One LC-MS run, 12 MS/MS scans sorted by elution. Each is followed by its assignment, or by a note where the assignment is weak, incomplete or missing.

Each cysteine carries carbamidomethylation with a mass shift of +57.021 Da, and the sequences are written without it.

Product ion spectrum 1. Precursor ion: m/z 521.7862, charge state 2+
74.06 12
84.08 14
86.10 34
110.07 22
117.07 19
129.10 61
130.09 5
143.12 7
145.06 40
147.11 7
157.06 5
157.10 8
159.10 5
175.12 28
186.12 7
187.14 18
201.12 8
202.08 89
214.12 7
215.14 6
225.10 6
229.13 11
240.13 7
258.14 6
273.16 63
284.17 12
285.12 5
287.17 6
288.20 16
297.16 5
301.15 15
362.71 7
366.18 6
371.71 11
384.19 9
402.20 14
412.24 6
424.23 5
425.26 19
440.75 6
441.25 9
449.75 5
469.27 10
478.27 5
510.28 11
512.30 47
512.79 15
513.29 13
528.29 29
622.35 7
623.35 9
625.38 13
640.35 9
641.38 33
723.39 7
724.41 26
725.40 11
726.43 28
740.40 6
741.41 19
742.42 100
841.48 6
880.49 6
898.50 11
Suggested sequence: SGGVTISH[Oxidation]LR 0.70
Precursor neutral mass: 1041.558 Da
Explained peaks:
ion	m/z
immonium T	74.06
immonium L/I	86.10
immonium H	110.07
a(2)	117.07
internal GV-CO	129.10
b(2)	145.06
internal GV	157.10
y(1)	175.12
internal TI-CO	187.14
internal VT	201.12
b(3)	202.08
internal GGV	214.12
internal TI	215.14
internal GVT-H2O	240.13
internal GVT	258.14
a(4)	273.16
y(2)	288.20
b(4)	301.15
y(6)-H2O++	362.71
y(6)++	371.71
b(5)-H2O	384.19
b(5)	402.20
y(7)-H2O++	412.24
y(3)-NH3	424.23
y(8)-H2O++	440.75
y(3)	441.25
y(8)++	449.75
y(9)-H2O++	469.27
y(9)++	478.27
y(4)-H2O	510.28
parent-H2O++	512.79
y(4)	528.29
y(5)-H2O	623.35
y(5)	641.38
y(6)-H2O	724.41
y(6)-NH3	725.40
y(6)	742.42
y(7)	841.48
y(8)-H2O	880.49
y(8)	898.50

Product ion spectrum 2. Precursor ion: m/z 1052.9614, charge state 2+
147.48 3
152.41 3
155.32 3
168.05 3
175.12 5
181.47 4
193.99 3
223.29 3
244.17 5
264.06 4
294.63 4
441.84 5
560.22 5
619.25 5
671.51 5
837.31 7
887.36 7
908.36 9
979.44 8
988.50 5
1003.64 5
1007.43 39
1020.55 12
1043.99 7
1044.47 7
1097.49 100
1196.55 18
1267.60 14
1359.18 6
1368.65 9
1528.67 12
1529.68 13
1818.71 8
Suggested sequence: KGTCECTAVPICCGTAYR with an M+1 precursor 0.90
Modifications: only the fixed ones | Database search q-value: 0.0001 | Precursor neutral mass: 2103.908 Da (M+1 peak)
Explained peaks:
ion	m/z
y(1)	175.12
b(7)	837.31
y(7)	887.36
b(8)	908.36
a(9)	979.44
b(9)	1007.43
y(9)	1097.49
y(10)	1196.55
y(11)	1267.60
y(12)	1368.65
y(13)	1528.67
y(13) isotope	1529.68

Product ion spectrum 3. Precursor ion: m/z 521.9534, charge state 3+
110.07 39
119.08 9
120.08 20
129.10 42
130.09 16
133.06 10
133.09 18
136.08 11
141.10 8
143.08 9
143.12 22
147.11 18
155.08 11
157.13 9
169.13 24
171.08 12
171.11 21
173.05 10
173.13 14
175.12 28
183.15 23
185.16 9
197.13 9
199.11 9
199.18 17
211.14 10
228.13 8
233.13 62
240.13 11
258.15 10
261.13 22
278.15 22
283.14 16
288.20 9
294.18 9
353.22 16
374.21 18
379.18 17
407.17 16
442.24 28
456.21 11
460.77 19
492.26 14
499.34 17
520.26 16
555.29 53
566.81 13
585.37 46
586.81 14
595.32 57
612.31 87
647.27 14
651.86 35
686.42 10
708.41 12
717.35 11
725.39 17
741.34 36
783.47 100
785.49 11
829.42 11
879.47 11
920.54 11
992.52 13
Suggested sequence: M[Oxidation]LIGPDHPTPISIR with an M+1 precursor 0.99
Modifications: oxidation on M1 | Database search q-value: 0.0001 | Precursor neutral mass: 1562.838 Da (M+1 peak)
Explained peaks:
ion	m/z
immonium H	110.07
y(1)	175.12
b(2)-CH4SO	197.13
a(2)	233.13
b(2)	261.13
y(2)	288.20
b(3)	374.21
internal GPDH	407.17
y(8)++	460.77
y(10)++	566.81
y(5)	585.37
y(11)-NH3++	586.81
y(11)++	595.32
y(12)++	651.86
y(6)	686.42
y(13)++	708.41
y(7)	783.47
y(8)	920.54

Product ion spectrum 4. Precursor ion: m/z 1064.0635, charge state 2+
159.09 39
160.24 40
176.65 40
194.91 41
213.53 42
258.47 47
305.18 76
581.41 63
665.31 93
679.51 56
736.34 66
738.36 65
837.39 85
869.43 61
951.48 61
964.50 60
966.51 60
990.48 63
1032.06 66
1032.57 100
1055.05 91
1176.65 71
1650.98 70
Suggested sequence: KNHVENEIVILTATSGDTGK with an M+1 precursor 0.90
Modifications: none | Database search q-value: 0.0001 | Precursor neutral mass: 2126.112 Da (M+1 peak)
Explained peaks:
ion	m/z
y(3)	305.18
y(7)	665.31
y(8)	736.34
y(9)	837.39
b(8)	964.50
parent-NH3++	1055.05
b(10)	1176.65

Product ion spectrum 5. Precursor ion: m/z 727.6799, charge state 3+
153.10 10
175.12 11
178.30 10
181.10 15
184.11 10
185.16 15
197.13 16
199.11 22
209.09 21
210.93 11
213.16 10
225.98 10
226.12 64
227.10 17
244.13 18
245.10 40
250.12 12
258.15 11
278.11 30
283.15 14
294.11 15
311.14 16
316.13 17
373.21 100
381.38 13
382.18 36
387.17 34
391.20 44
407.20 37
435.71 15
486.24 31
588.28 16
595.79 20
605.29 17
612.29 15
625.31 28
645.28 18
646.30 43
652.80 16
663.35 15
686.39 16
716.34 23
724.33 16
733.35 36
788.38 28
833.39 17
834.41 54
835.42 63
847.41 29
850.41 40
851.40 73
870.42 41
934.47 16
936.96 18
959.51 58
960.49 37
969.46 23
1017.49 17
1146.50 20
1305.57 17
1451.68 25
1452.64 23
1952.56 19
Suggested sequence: DKPM[Oxidation]AAVFDTAFHQTMPEK with an M+1 precursor 0.80; else DKP[Oxidation]MAAVFDTAFHQTMPEK with an M+1 precursor 0.10
Precursor neutral mass: 2180.018 Da (M+1 peak)
Explained peaks (first sequence):
ion	m/z
b(2)-H2O	226.12
b(2)-NH3	227.10
b(2)	244.13
y(2)-H2O	258.15
internal PM[Oxidation]A	316.13
y(3)	373.21
internal PM[Oxidation]AA	387.17
y(7)++	435.71
y(4)-H2O	486.24
y(5)	605.29
y(17)+++	646.30
y(11)++	652.80
b(13)++	724.33
y(6)	733.35
b(14)++	788.38
y(7)	870.42
y(8)	1017.49
b(11)-NH3	1146.50
y(12)	1451.68

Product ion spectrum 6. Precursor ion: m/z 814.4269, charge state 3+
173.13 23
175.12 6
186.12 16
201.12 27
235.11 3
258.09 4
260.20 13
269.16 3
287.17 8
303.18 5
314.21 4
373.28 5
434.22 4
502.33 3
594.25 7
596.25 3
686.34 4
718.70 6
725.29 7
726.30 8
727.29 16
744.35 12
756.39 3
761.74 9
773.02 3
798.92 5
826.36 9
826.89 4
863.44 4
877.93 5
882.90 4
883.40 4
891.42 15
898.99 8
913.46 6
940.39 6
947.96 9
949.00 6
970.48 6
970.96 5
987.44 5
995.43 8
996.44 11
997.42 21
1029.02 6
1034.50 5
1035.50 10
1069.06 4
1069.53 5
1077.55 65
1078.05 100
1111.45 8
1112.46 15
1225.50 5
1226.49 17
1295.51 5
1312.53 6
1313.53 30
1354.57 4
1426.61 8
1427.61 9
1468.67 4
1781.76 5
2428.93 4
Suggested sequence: TGKPCTAEGNIREPEIANEILK with an M+1 precursor 0.90
Modifications: only the fixed ones | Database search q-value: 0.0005 | Precursor neutral mass: 2440.259 Da (M+1 peak)
Explained peaks:
ion	m/z
y(2)	260.20
b(3)-H2O	269.16
b(3)	287.17
y(3)	373.28
y(4)	502.33
y(19)+++	718.70
y(18)++	1029.02
b(19)++	1034.50
y(19)++	1077.55
y(19)++ isotope	1078.05

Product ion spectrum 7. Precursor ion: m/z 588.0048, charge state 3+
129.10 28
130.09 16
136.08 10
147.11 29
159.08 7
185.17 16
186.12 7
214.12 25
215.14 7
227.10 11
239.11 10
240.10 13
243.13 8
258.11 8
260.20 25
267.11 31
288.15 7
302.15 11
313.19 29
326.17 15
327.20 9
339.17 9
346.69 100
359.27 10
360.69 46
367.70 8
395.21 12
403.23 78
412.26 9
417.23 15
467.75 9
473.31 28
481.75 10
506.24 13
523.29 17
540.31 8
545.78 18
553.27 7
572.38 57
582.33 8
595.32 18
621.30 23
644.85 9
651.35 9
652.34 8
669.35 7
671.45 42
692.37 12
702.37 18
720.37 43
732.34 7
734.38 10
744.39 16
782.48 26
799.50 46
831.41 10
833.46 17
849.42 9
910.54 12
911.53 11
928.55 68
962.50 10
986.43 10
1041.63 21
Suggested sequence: HEKPEVIEQVVNVIK with an M+1 precursor 0.99
Modifications: none | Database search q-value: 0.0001 | Precursor neutral mass: 1760.993 Da (M+1 peak)
Explained peaks:
ion	m/z
y(1)-H2O	129.10
y(1)-NH3	130.09
y(1)	147.11
internal VN-CO	186.12
internal VN	214.12
internal IE-CO	215.14
internal PE	227.10
a(2)	239.11
internal EQ-H2O	240.10
internal IE	243.13
internal EQ	258.11
y(2)	260.20
b(2)	267.11
b(5)-H2O++	302.15
internal VVN	313.19
internal PEV	326.17
internal QVV	327.20
y(3)	359.27
b(6)++	360.69
b(3)	395.21
internal VVNV	412.26
b(7)++	417.23
y(4)	473.31
b(8)++	481.75
b(9)++	545.78
y(5)	572.38
b(10)++	595.32
b(5)	621.30
b(11)++	644.85
y(6)	671.45
a(6)	692.37
b(6)-H2O	702.37
b(6)	720.37
y(7)-NH3	782.48
y(7)	799.50
b(7)	833.46
y(8)-H2O	910.54
y(8)-NH3	911.53
y(8)	928.55
b(8)	962.50
y(9)	1041.63

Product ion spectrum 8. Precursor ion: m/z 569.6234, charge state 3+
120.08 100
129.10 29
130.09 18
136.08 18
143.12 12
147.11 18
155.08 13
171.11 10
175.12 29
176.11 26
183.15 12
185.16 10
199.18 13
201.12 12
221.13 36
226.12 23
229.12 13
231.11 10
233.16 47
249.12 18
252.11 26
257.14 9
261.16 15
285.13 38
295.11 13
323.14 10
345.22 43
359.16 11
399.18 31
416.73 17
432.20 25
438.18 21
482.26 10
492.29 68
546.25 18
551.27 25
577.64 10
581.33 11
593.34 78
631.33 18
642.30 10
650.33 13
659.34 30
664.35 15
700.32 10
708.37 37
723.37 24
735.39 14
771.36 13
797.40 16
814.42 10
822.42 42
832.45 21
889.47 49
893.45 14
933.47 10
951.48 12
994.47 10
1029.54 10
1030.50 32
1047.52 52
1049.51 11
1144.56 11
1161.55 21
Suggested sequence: IFFHNPGANDTFGLR with an M+1 precursor 0.99
Modifications: none | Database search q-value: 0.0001 | Precursor neutral mass: 1705.848 Da (M+1 peak)
Explained peaks:
ion	m/z
immonium F	120.08
internal GL-CO	143.12
internal PG	155.08
internal GL	171.11
y(1)	175.12
internal TF-CO	221.13
internal PGA	226.12
internal TF-H2O	231.11
a(2)	233.16
internal TF	249.12
internal HN	252.11
internal FH-CO	257.14
b(2)	261.16
internal FH	285.13
y(3)	345.22
internal FHN	399.18
internal FFH	432.20
y(4)	492.29
internal FFHN	546.25
y(5)	593.34
a(5)	631.33
b(5)-NH3	642.30
b(5)	659.34
y(6)	708.37
y(7)	822.42
y(8)	893.45
y(10)-NH3	1030.50
y(10)	1047.52

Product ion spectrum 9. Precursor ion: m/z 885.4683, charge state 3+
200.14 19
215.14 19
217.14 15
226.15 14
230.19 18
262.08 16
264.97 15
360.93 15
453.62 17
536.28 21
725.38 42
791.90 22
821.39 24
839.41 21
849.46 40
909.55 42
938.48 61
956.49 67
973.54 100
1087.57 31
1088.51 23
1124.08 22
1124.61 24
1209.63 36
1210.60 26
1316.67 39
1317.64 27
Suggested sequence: GVLHEFSSVPGVKEDVPEIIM[Oxidation]NIK with an M+1 precursor 0.85
Modifications: oxidation on M21 | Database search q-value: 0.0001 | Precursor neutral mass: 2653.383 Da (M+1 peak)
Explained peaks:
ion	m/z
internal M[Oxidation]N	262.08
b(5)	536.28
b(8)-H2O	839.41
y(15)++	849.46
y(8)-CH4SO	909.55
b(9)-H2O	938.48
b(9)	956.49
y(8)	973.54
y(20)++	1124.08
b(12)	1209.63
y(11)	1316.67

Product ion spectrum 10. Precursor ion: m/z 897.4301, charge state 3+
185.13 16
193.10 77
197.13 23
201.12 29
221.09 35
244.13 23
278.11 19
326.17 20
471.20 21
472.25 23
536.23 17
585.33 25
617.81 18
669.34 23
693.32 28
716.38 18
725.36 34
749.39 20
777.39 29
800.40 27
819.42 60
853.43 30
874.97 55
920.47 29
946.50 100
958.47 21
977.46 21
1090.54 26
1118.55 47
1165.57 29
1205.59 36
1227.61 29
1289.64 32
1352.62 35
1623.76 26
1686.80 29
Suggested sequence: GYNPVNQMVGYIM[Oxidation]SGDPTYITSHK with an M+2 precursor 0.45; else GYNPVNQM[Oxidation]VGYIMSGDPTYITSHK with an M+2 precursor 0.40
Precursor neutral mass: 2689.268 Da (M+2 peak)
Explained peaks (first sequence):
ion	m/z
a(2)	193.10
b(2)	221.09
y(4)	472.25
y(5)	585.33
internal PVNQMV	669.34
y(8)	946.50
y(17)++	958.47
y(10)	1118.55
y(11)	1205.59
y(12)	1352.62

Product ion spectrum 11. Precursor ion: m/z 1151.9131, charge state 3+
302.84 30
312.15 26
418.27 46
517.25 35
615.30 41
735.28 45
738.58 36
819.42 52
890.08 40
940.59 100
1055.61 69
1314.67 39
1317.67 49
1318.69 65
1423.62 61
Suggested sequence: ETGDIVVYAEKEVVETADGEDFDPALQISLAK with an M+2 precursor 0.60
Precursor neutral mass: 3452.717 Da (M+2 peak)
Explained peaks:
ion	m/z
y(4)	418.27
b(6)	615.30
y(9)	940.59
y(10)	1055.61

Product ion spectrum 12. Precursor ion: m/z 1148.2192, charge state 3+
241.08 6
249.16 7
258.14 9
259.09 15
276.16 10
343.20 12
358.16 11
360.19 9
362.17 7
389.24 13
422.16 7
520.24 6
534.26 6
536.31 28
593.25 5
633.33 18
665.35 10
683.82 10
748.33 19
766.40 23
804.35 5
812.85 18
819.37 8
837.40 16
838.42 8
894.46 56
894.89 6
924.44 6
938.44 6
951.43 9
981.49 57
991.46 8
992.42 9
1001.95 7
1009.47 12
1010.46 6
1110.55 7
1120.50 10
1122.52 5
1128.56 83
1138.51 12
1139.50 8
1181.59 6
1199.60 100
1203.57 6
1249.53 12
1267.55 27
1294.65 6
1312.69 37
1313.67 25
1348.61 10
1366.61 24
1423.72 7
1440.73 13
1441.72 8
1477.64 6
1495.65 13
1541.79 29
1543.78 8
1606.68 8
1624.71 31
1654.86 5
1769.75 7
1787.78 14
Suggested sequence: FVDTGLGM[Oxidation]TAEEVEEYITQIAFSGATEFLEK with an M+1 precursor 0.99
Modifications: oxidation on M8 | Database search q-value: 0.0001 | Precursor neutral mass: 3441.636 Da (M+1 peak)
Explained peaks:
ion	m/z
internal EE-H2O	241.08
y(2)-H2O	258.14
internal EE	259.09
y(2)	276.16
internal ITQ	343.20
internal EEV	358.16
b(3)	362.17
y(3)	389.24
internal EEY	422.16
b(5)	520.24
y(4)	536.31
b(6)	633.33
y(5)	665.35
y(6)	766.40
b(8)-H2O	819.37
y(8)	894.46
b(9)	938.44
y(9)	981.49
b(10)-H2O	991.46
b(10)	1009.47
y(10)-H2O	1110.55
b(11)-H2O	1120.50
y(10)	1128.56
b(11)	1138.51
y(11)-H2O	1181.59
y(11)	1199.60
b(12)-H2O	1249.53
b(12)	1267.55
y(12)	1312.69
b(13)-H2O	1348.61
b(13)	1366.61
y(13)-NH3	1423.72
y(13)	1440.73
b(14)-H2O	1477.64
b(14)	1495.65
y(14)	1541.79
b(15)-H2O	1606.68
b(15)	1624.71
y(15)	1654.86
b(16)-H2O	1769.75
b(16)	1787.78

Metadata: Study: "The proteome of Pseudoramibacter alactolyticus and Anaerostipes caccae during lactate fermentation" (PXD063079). Species listed for the study: Anaerostipes caccae and Pseudoramibacter alactolyticus. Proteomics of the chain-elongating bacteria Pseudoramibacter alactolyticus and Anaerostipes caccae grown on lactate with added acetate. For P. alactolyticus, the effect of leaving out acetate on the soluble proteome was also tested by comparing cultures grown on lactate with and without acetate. Mid-exponential cell pellets lysed by bead beating in deoxycholate/B-PER, TCA precipitation, reduction/alkylation, trypsin digestion, C18 tip cleanup; label-free nanoLC-MS/MS on Q Exactive, C18, positive mode, Top10 DDA. Sample details: material: cells; time: mid-exponential phase. Digest: trypsin. The instrument was Q Exactive, and the fragmentation method was HCD.